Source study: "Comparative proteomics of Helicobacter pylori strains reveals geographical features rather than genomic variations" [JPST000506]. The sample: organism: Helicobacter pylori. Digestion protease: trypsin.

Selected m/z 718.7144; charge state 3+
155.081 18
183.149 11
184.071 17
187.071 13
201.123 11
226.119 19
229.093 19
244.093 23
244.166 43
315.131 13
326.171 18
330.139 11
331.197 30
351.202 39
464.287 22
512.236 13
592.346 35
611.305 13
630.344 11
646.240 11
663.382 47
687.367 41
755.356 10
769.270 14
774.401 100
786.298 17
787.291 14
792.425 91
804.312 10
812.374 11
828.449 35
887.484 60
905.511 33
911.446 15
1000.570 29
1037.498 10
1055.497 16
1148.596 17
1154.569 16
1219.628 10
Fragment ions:
155.081: b(2)-H2O+
187.071: int(GE)
201.123: int(LS)
226.119: b(3)-H2O+
244.093: int(GGE)
244.166: y(2)+
326.171: int(PID)
331.197: y(3)+
512.236: int(PIDGE)
611.305: int(PIDGEV)
630.344: y(6)+
687.367: y(7)+
755.356: b(8)+
774.401: y(8)+
887.484: y(9)+
1000.570: y(10)+
1037.498: b(11)-H2O+
1055.497: b(11)+
1154.569: b(12)+
Candidate peptides:
1. ATAPIDGEVSNVLLSGGELSPK [strong, 90%]
Modified residues: none | Chemical formula: C93H156N24O34 | Mass error: -0.1 ppm | Share of listed intensity explained: 50% | Bonds covered: 9 of 21 | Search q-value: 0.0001 | Source protein: 36 kDa antigen (HP_1488, P94851) | Protein positions: 209-230 | Species: Helicobacter pylori | Neutral mass: 2153.121 Da | Order taken from the database: A1-E8, V9-N11, G17-L19, P21-K22